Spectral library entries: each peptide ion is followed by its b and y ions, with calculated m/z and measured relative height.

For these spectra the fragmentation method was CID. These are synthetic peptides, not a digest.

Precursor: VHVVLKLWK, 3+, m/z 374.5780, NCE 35
[119.071,1%] (b2^2+)
[147.113,7%] (y1)
[167.100,1%] (y2^2+)
[218.139,1%] (b4^2+)
[223.642,7%] (y3^2+)
[237.135,41%] (b2)
[287.689,5%] (y4^2+)
[333.192,11%] (y2)
[336.203,16%] (b3)
[338.729,4%] (b6^2+)
[344.231,5%] (y5^2+)
[393.765,9%] (y6^2+)
[395.271,4%] (b7^2+)
[435.271,18%] (b4)
[443.300,100%] (y7^2+)
[446.276,27%] (y3)
[488.311,10%] (b8^2+)
[511.829,61%] (y8^2+)
[548.355,15%] (b5)
[574.371,10%] (y4)
[676.450,2%] (b6)
[687.455,13%] (y5)
[786.524,5%] (y6)
[789.535,2%] (b7)
[885.592,1%] (y7)

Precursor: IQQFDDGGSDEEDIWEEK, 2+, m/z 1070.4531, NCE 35
[370.208,10%] (b3)
[405.198,18%] (y3)
[517.277,9%] (b4)
[591.277,100%] (y4)
[596.754,1%] (y9^2+)
[632.304,12%] (b5)
[640.270,1%] (y10^2+)
[697.291,1%] (y12^2+)
[704.361,26%] (y5)
[747.331,21%] (b6)
[804.352,7%] (b7)
[812.318,1%] (y14^2+)
[819.388,35%] (y6)
[861.374,8%] (b8)
[885.852,3%] (y15^2+)
[948.406,30%] (b9)
[948.431,30%] (y7)
[949.882,52%] (y16^2+)
[1013.911,10%] (y17^2+)
[1063.433,1%] (b10)
[1077.474,6%] (y8)
[1192.475,35%] (b11)
[1192.500,35%] (y9)
[1279.532,28%] (y10)
[1321.518,7%] (b12)
[1336.554,24%] (y11)
[1393.575,64%] (y12)
[1436.545,18%] (b13)
[1508.602,33%] (y13)
[1549.629,39%] (b14)
[1623.629,34%] (y14)
[1735.708,16%] (b15)
[1770.698,24%] (y15)
[1864.751,11%] (b16)
[1898.756,7%] (y16)
[1993.793,6%] (b17)

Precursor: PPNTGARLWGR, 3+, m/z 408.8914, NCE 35
[175.119,1%] (y1)
[195.113,1%] (b2)
[232.140,1%] (y2)
[266.156,1%] (y4^2+)
[309.156,1%] (b3)
[344.206,1%] (y5^2+)
[347.685,1%] (b7^2+)
[379.725,1%] (y6^2+)
[404.227,1%] (b8^2+)
[418.220,1%] (y3)
[458.759,4%] (y8^2+)
[467.225,1%] (b5)
[497.267,1%] (b9^2+)
[515.781,14%] (y9^2+)
[525.778,1%] (b10^2+)
[531.304,1%] (y4)
[538.262,1%] (b6)
[564.307,100%] (y10^2+)
[687.405,1%] (y5)
[694.363,1%] (b7)
[807.447,1%] (b8)
[916.511,1%] (y8)

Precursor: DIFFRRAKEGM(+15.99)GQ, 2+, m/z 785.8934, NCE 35
[229.118,1%] (b2)
[333.150,1%] (y6^2+)
[351.133,1%] (y3)
[376.187,1%] (b3)
[408.155,3%] (y4)
[418.232,1%] (b6^2+)
[517.798,18%] (b8^2+)
[523.255,4%] (b4)
[524.769,5%] (y9^2+)
[537.197,2%] (y5)
[582.320,43%] (b9^2+)
[598.304,3%] (y10^2+)
[610.830,3%] (b10^2+)
[665.292,3%] (y6)
[671.838,10%] (y11^2+)
[679.356,5%] (b5)
[684.348,5%] (b11^2+)
[712.859,47%] (b12^2+)
[728.380,100%] (y12^2+)
[736.329,20%] (y7)
[835.457,3%] (b6)
[892.431,4%] (y8)
[906.494,2%] (b7)
[1034.589,6%] (b8)
[1048.532,1%] (y9)
[1163.632,2%] (b9)
[1195.600,1%] (y10)
[1220.653,1%] (b10)
[1342.668,1%] (y11)
[1424.710,2%] (b12)

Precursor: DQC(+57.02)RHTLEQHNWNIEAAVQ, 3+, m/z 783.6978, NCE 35
[244.093,1%] (b2)
[246.145,2%] (y2)
[317.182,1%] (y3)
[349.145,1%] (b5^2+)
[388.219,1%] (y4)
[404.123,1%] (b3)
[456.211,1%] (b7^2+)
[517.262,1%] (y5)
[520.733,1%] (b8^2+)
[584.762,1%] (b9^2+)
[591.289,1%] (y10^2+)
[630.346,1%] (y6)
[653.291,1%] (b10^2+)
[697.283,1%] (b5)
[719.839,1%] (y12^2+)
[776.381,1%] (y13^2+)
[798.331,1%] (b6)
[803.352,1%] (b12^2+)
[826.905,1%] (y14^2+)
[860.374,1%] (b13^2+)
[895.434,1%] (y15^2+)
[911.415,1%] (b7)
[916.916,7%] (b14^2+)
[930.468,1%] (y8)
[973.485,1%] (y16^2+)
[981.437,9%] (b15^2+)
[1016.956,14%] (b16^2+)
[1040.458,1%] (b8)
[1044.511,3%] (y9)
[1052.474,72%] (b17^2+)
[1053.500,13%] (y17^2+)
[1102.009,100%] (b18^2+)
[1117.530,1%] (y18^2+)
[1168.516,1%] (b9)
[1305.575,1%] (b10)
[1309.628,1%] (y11)
[1419.618,1%] (b11)
[1438.671,1%] (y12)

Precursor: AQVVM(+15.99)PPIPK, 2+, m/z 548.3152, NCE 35
[200.103,48%] (b2)
[244.166,23%] (y2)
[276.181,1%] (y5^2+)
[299.171,37%] (b3)
[357.250,1%] (y3)
[398.240,12%] (b4)
[399.233,6%] (y7^2+)
[448.767,10%] (y8^2+)
[454.302,3%] (y4)
[512.797,7%] (y9^2+)
[551.355,1%] (y5)
[642.328,4%] (b6)
[698.391,31%] (y6)
[739.381,1%] (b7)
[797.459,83%] (y7)
[852.465,36%] (b8)
[896.527,100%] (y8)
[949.518,7%] (b9)
[1024.586,1%] (y9)

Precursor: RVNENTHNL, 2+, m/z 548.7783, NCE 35
[246.145,7%] (y2)
[256.177,1%] (b2)
[307.156,1%] (b5^2+)
[357.680,1%] (b6^2+)
[370.220,1%] (b3)
[383.204,8%] (y3)
[426.210,39%] (b7^2+)
[483.231,100%] (b8^2+)
[499.262,8%] (b4)
[598.294,4%] (y5)
[613.305,7%] (b5)
[714.353,23%] (b6)
[727.337,1%] (y6)
[841.380,1%] (y7)
[851.412,28%] (b7)
[940.448,1%] (y8)
[965.455,1%] (b8)

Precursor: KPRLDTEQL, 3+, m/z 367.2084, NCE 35
[132.102,15%] (y1)
[226.155,1%] (b2)
[248.174,1%] (b4^2+)
[260.160,1%] (y2)
[305.687,1%] (b5^2+)
[382.256,1%] (b3)
[420.732,34%] (b7^2+)
[437.735,1%] (y7^2+)
[484.762,100%] (b8^2+)
[490.251,1%] (y4)
[495.340,1%] (b4)
[605.278,1%] (y5)
[610.367,1%] (b5)
[711.415,1%] (b6)
[840.457,1%] (b7)
[971.516,1%] (y8)

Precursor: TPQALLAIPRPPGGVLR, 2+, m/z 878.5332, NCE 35
[288.203,1%] (y2)
[327.166,2%] (b3)
[387.271,1%] (y3)
[398.203,8%] (b4)
[426.264,2%] (y8^2+)
[444.293,4%] (y4)
[474.791,3%] (y9^2+)
[501.314,3%] (y5)
[511.287,12%] (b5)
[531.327,3%] (b10^2+)
[531.333,3%] (y10^2+)
[566.851,8%] (y11^2+)
[598.367,4%] (y6)
[623.393,9%] (y12^2+)
[624.372,12%] (b6)
[628.380,2%] (b12^2+)
[679.935,11%] (y13^2+)
[685.401,2%] (b14^2+)
[695.409,100%] (b7)
[695.420,100%] (y7)
[715.454,17%] (y14^2+)
[734.935,1%] (b15^2+)
[779.483,30%] (y15^2+)
[791.477,10%] (b16^2+)
[808.493,23%] (b8)
[828.009,37%] (y16^2+)
[851.521,6%] (y8)
[905.545,8%] (b9)
[948.574,48%] (y9)
[1061.647,49%] (b10)
[1061.658,49%] (y10)
[1132.695,16%] (y11)
[1158.699,12%] (b11)
[1245.779,9%] (y12)
[1255.752,1%] (b12)
[1312.774,4%] (b13)
[1358.863,3%] (y13)
[1369.795,6%] (b14)
[1429.900,3%] (y14)
[1468.863,3%] (b15)
[1557.959,1%] (y15)
[1581.948,46%] (b16)
[1655.011,1%] (y16)